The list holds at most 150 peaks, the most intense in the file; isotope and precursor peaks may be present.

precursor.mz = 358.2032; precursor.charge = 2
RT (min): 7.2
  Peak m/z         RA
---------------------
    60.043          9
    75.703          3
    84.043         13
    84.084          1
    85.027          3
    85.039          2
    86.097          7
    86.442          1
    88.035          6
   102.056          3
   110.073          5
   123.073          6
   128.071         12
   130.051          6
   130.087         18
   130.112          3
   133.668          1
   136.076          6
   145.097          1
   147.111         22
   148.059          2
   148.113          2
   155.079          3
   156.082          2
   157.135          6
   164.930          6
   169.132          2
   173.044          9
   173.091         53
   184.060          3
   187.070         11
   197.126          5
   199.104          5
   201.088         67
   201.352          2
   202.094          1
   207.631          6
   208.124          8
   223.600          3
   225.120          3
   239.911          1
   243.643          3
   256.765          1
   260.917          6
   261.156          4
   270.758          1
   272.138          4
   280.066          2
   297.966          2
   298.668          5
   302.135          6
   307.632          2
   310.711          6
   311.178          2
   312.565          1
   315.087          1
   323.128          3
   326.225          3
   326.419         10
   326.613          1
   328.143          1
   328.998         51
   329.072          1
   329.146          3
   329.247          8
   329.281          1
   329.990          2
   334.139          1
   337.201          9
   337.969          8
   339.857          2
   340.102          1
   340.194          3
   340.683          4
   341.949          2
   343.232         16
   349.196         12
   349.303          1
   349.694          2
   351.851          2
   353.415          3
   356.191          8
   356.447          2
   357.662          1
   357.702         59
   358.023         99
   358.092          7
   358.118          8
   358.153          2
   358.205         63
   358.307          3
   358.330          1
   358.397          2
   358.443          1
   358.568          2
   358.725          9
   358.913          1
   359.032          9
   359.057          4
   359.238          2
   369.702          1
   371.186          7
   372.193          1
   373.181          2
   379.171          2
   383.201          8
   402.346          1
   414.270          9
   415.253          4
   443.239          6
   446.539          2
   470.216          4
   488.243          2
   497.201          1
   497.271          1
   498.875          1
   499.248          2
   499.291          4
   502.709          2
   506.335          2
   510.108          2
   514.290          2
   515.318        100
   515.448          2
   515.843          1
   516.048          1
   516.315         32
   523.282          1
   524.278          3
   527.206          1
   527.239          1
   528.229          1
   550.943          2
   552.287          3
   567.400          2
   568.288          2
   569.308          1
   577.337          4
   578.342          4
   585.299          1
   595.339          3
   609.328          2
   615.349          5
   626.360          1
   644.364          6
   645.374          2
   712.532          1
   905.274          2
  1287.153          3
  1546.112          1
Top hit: AETAPVK
How sure: 0.98
Modified residues: none; Chemical formula: C31H54N8O11; Calculated monoisotopic mass: 714.3912 Da; Precursor mass error: +0.9 ppm; Matched intensity: 38%; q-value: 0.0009; Neutral mass: 714.392 Da; Order taken from the database: none
Peak assignments: 84.04 = E-H2O immonium; 102.06 = E immonium; 130.09 = y1-NH3; 147.11 = y1; 148.11 = y1+i; 169.13 = internal PV-CO; 173.09 = a2; 197.13 = internal PV; 201.09 = b2; 202.09 = b2+i; 302.14 = b3; 343.23 = y3; 349.20 = parent-H2O(2+); 349.69 = parent-H2O(2+)+i; 358.21 = parent(2+); 414.27 = y4; 470.22 = b5; 515.32 = y5; 626.36 = y6-H2O; 644.36 = y6

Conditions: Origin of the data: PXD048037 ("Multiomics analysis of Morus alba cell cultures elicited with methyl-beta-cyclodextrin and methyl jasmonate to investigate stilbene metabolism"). The biological source of the sample is Morus alba. Recorded for this sample: material: suspension culture cells; extract: total protein, phenol extraction, tryptic digest. The peptides result from digestion with trypsin. Instrument used: 6550 iFunnel Q-TOF LC/MS. Fragmentation used: CID.